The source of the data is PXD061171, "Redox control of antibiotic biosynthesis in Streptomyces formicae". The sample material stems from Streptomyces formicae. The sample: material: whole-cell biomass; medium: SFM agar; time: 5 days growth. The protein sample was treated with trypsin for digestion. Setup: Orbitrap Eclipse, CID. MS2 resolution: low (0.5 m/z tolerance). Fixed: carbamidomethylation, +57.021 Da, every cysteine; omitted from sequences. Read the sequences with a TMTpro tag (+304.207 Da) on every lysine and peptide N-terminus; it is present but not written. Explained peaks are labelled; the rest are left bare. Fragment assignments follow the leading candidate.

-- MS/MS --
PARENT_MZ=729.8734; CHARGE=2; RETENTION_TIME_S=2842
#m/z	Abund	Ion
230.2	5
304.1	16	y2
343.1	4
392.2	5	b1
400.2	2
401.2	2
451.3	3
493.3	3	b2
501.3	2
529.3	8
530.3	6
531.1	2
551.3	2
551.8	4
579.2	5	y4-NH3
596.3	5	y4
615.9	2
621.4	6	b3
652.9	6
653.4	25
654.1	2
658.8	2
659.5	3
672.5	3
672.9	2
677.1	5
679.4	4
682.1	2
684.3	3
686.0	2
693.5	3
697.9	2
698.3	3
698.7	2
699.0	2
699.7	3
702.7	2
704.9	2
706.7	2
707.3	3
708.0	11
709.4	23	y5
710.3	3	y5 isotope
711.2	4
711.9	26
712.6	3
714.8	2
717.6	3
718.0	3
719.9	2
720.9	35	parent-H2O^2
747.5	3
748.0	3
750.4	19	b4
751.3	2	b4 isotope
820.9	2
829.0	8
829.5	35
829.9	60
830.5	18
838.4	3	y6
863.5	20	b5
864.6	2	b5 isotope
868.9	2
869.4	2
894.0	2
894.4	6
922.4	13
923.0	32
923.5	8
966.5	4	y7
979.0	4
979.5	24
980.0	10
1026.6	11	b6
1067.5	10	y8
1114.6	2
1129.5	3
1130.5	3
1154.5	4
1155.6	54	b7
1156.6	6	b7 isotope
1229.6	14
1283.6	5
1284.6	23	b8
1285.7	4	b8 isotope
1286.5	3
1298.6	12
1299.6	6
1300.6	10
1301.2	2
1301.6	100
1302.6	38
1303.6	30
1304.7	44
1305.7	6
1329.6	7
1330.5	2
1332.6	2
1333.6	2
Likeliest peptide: STQEIYEER
Confidence in the match: confident, 99%
Modified residues: only the fixed ones | Chemical formula: C56[13C]7H100N14[15N]2O23 | Intensity explained: 27% | Bonds covered: 8 of 8 | Protein match: Putative esterase (KY5_7982, A0A291QMC3) | Residues: 175-183 | Protein's organism: Streptomyces formicae | Observed mass: 1457.732 Da | Order taken from the database: none